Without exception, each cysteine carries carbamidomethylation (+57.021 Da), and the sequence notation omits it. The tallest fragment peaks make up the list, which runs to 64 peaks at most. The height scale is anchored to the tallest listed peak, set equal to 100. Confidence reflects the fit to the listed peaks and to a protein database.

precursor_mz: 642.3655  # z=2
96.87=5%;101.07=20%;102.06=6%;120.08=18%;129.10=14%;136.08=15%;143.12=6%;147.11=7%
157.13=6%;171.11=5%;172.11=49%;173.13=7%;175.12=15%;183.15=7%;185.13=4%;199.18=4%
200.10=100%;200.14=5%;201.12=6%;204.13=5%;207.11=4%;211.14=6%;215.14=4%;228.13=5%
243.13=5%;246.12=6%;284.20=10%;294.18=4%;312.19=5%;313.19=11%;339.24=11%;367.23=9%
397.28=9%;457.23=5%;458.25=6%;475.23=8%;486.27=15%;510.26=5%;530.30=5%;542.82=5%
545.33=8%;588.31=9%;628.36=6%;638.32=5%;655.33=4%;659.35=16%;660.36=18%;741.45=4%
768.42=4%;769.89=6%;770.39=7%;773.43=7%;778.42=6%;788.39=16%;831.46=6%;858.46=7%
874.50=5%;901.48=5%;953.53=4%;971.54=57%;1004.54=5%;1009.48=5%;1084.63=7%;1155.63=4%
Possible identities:
* KDADLIGIPWR: 75%
* something else: 25%
Annotation:
  175.12 y1
  458.25 y3
  628.36 y5
  741.45 y6
  1155.63 y10

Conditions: Digestion protease: trypsin. These are HCD spectra acquired on Q Exactive.